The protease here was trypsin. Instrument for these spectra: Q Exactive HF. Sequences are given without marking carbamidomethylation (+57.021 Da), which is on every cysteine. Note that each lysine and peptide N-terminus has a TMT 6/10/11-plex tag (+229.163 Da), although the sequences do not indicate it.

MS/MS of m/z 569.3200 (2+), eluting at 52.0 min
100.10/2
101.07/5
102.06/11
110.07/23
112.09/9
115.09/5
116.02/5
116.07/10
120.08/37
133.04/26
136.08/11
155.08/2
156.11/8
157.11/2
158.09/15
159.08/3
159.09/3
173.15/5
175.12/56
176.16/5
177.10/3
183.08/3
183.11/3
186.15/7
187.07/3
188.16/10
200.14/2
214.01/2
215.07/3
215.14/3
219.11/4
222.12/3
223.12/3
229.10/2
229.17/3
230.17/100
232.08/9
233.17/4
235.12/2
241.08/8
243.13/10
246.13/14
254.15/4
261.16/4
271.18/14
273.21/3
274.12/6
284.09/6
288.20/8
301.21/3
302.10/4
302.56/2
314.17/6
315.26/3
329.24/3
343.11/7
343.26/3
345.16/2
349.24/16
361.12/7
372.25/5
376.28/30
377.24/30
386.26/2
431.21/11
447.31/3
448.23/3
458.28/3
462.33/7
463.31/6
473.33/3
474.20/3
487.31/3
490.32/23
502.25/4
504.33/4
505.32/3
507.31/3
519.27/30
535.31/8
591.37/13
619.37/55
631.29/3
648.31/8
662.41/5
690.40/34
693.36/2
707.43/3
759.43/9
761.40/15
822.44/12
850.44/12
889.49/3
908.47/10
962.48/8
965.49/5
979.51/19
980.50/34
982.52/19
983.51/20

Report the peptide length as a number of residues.
Number of residues: 7.

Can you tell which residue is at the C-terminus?
Residue: arginine (R).

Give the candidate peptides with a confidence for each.
#1 FIEACLR - firm, 99%

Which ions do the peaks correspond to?
102.06 immonium E | 112.09 immonium R-17 | 120.08 immonium F | 133.04 immonium C(cam) | 157.11 y1-18 | 158.09 y1-17 | 175.12 y1 | 230.17 whole tag | 271.18 y2-17 | 288.20 y2 | 314.17 int IEA | 343.11 int EAC-18 | 345.16 int ACL | 349.24 a1 | 361.12 int EAC | 377.24 b1 | 431.21 y3-17 | 448.23 y3 | 462.33 a2 | 474.20 int IEAC | 490.32 b2 | 502.25 y4-17 | 519.27 y4 | 591.37 a3 | 619.37 b3 | 631.29 y5-17 | 648.31 y5 | 662.41 a4 | 690.40 b4 | 761.40 y6 | 822.44 a5 | 850.44 b5

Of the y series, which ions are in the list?
y1, y2, y3, y4, y5 and y6.

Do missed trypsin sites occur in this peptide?
None were missed.